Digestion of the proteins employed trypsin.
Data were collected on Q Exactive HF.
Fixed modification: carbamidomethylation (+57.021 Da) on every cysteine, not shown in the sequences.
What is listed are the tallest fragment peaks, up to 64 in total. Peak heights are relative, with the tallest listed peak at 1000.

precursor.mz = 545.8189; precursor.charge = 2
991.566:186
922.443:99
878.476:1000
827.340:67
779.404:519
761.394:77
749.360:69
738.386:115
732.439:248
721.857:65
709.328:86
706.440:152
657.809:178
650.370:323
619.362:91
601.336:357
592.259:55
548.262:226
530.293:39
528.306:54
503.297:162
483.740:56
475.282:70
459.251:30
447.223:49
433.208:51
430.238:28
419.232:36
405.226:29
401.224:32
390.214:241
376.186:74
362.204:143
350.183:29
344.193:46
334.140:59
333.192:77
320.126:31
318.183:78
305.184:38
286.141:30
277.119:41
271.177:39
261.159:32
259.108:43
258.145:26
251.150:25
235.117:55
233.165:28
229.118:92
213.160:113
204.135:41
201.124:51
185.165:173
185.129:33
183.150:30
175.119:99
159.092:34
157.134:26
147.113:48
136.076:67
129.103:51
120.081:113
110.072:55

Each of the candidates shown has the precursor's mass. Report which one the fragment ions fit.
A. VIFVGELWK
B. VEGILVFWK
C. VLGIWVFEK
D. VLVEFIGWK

D, sequence VLVEFIGWK.

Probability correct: 0.99
Explained peaks: F immonium = 120.081, y1-H2O = 129.103, y1 = 147.113, W immonium = 159.092, a2 = 185.165, int. VE-CO = 201.124, b2 = 213.160, int. VE = 229.118, int. FI-CO = 233.165, int. EF-H2O = 259.108, int. FI = 261.159, int. EF = 277.119, int. FIG = 318.183, y2 = 333.192, int. VEF = 376.186, y3 = 390.214, int. EFIG = 447.223, y4 = 503.297, y5 = 650.370, y6-H2O = 761.394, y6 = 779.404, y7 = 878.476, y8 = 991.566